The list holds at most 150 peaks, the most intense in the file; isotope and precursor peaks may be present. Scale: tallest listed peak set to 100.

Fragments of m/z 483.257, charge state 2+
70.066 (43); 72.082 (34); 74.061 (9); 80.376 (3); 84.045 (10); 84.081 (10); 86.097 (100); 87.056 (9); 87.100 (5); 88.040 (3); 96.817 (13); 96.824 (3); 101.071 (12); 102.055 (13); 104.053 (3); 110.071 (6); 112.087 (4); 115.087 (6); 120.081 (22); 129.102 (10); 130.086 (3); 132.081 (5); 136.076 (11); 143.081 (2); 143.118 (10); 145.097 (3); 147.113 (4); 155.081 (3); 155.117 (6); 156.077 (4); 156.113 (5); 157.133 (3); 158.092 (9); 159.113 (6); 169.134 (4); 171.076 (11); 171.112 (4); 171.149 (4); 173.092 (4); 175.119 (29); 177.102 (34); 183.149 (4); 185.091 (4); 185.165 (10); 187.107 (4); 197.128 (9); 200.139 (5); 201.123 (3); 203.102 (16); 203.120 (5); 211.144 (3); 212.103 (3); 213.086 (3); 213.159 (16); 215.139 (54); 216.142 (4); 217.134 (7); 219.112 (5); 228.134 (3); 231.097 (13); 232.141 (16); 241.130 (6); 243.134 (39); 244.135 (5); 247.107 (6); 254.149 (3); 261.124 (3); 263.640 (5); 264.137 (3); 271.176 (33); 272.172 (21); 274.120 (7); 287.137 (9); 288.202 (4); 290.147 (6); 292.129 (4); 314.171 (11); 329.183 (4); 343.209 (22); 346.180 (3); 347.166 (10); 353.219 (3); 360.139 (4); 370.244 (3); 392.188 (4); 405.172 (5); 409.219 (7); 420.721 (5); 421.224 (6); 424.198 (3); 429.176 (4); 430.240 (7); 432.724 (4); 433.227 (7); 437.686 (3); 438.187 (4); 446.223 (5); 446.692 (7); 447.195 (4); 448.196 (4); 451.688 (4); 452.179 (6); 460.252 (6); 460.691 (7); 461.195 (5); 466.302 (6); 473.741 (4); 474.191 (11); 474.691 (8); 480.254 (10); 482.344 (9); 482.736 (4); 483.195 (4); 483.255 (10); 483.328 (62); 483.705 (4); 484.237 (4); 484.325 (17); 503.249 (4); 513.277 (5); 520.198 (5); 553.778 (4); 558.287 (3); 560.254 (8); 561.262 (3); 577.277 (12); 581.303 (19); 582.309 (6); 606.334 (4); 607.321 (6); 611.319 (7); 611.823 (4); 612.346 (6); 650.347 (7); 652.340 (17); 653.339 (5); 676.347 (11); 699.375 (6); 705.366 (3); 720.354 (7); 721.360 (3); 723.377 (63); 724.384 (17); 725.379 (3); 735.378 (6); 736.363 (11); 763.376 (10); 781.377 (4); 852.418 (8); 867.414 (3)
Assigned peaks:
74.061,Imm-T
84.045,Imm-E-H2O
86.097,Imm-L/I
87.100,Imm-L/I iso1
102.055,Imm-E
112.087,Imm-R-NH3
120.081,Imm-F
158.092,y1-NH3
175.119,y1
215.139,a2
216.142,a2 iso1
243.134,b2
244.135,b2 iso1
314.171,b3
392.188,y3-NH3
409.219,y3
480.254,y4
483.255,precursor(2+)
581.303,y5
582.309,y5 iso1
652.340,y6
653.339,y6 iso1
705.366,y7-H2O
723.377,y7
724.384,y7 iso1
852.418,y8
Likeliest peptide: LEAATASFR - 99%
Modifications: none
Molecular formula: C42H68N12O14
Theoretical neutral mass: 964.4978 Da
Matched intensity: 34%
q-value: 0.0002
Neutral mass: 964.499 Da
Order not fixed by the main ion series: S7-F8
Likely co-fragmented peptide: TEEFLNGR (2+), giving b2 231.097, y2 232.141, y3 346.180, b3 360.139, y5 606.334, y6 735.378

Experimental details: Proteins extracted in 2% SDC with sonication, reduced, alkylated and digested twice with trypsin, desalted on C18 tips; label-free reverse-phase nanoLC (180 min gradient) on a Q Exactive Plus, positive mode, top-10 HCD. The sample: organism: Synechococcus; treatment: uninfected. Protease for the digest: trypsin. The spectra were recorded with HCD fragmentation.